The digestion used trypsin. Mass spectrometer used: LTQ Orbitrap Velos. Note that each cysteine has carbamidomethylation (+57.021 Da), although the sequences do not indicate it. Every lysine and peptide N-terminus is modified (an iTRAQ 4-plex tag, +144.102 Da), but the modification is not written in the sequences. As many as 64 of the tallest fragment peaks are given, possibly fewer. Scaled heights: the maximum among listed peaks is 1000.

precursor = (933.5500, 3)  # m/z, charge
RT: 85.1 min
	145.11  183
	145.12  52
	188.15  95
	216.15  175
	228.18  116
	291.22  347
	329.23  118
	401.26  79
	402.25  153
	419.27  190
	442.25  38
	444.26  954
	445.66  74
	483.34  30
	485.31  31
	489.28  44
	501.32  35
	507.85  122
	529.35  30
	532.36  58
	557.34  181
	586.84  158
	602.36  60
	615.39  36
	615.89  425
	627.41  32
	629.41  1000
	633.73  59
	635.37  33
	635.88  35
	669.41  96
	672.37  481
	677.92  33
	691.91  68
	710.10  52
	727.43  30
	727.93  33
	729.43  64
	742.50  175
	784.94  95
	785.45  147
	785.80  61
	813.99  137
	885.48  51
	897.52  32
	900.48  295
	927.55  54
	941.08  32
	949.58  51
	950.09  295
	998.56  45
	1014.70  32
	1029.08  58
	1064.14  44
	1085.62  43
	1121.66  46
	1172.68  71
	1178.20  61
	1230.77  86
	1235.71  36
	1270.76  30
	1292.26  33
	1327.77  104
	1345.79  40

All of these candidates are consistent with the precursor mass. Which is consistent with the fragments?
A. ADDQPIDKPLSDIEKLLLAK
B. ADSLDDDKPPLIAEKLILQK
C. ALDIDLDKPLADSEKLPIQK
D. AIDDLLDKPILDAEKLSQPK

ALDIDLDKPLADSEKLPIQK, choice C. Series b and y, matched ions: 3 for A, 8 for B, 32 for C and 17 for D.

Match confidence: 99%
Fragment annotation: {"291.22": "y1 +K", "419.27": "y2 +Q", "532.36": "y3 +I", "629.41": "y4 +P", "742.50": "y5 +L", "1014.70": "y6 +K", "507.85": "y6(2+)", "1230.77": "y8 +SE", "615.89": "y8(2+)", "1345.79": "y9 +D", "813.99": "y12(2+) +PLA", "950.09": "y13(2+) +K", "1064.14": "y15(2+) +LD", "1121.66": "y16(2+) +D", "1178.20": "y17(2+) +I", "785.80": "y17(3+)", "1235.71": "y18(2+) +D", "1292.26": "y19(2+) +L", "216.15": "b1 +A", "329.23": "b2 +L", "444.26": "b3 +D", "557.34": "b4 +I", "672.37": "b5 +D", "785.45": "b6 +L", "900.48": "b7 +D", "1172.68": "b8 +K", "586.84": "b8(2+)", "635.37": "b9(2+) +P", "691.91": "b10(2+) +L", "727.43": "b11(2+) +A", "784.94": "b12(2+) +D", "1029.08": "b15(2+) +SEK", "1085.62": "b16(2+) +L", "401.26": "y2-18", "402.25": "y2-17", "1327.77": "y9-18", "941.08": "y13-18(2+)", "188.15": "a1", "529.35": "a4", "927.55": "precursor-18(3+)", "483.34": "internal KPL", "489.28": "internal SEK", "501.32": "internal LDK", "602.36": "internal SEKL", "145.11": "tag ion", "635.88": "b9(2+)+i", "727.93": "b11(2+)+i"}